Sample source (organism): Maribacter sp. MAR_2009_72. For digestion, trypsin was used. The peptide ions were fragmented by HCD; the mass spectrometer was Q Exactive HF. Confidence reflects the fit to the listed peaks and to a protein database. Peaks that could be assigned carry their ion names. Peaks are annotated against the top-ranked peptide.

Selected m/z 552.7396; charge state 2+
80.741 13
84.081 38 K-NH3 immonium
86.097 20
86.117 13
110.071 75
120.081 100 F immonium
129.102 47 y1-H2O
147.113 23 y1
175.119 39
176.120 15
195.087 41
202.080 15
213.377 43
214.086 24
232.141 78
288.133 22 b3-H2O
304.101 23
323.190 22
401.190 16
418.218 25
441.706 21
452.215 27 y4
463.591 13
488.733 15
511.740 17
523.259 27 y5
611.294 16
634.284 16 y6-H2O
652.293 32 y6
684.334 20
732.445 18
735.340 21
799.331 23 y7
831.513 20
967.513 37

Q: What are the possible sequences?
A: GTFM[Oxidation]EAGM[Oxidation]TK (almost certain, 99%)

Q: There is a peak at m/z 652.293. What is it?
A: What appears at m/z 652.293 is y6, namely the last 6 residues (EAGMTK), charge 1+.

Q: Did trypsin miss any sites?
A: None were missed.

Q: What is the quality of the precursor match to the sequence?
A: Calculated m/z: 552.7386; error: +1.7 ppm.

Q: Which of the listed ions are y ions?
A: y1, y4, y5, y6 and y7.